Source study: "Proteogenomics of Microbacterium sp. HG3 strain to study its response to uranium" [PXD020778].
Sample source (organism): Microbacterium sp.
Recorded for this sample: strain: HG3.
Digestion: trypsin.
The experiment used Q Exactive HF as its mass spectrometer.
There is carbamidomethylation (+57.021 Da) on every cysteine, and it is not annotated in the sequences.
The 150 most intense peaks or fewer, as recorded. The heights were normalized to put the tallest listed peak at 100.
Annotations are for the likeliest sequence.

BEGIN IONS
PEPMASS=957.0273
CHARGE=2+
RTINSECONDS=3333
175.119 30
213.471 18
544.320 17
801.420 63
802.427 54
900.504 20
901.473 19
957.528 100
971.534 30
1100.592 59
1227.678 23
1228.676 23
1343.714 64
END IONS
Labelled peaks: 175.119 y1 +R; 544.320 y5; 801.420 y8 +GEA; 971.534 y10 +AV; 1227.678 y12 +KQ; 802.427 y8 isotope; 1228.676 y12 isotope
Leading candidate: LTVSGIDKQAVGEAAANIR
Confidence: probable
Modifications: none
Chemical formula: C81H141N25O28
Calculated mass: 1912.0378 Da
Error: +1.2 ppm
Intensity explained: 46%
Bond coverage: 5 of 18
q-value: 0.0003
Order not fixed by the main ion series: L1-D7, K8-Q9, A10-V11, G12-A14, A15-I18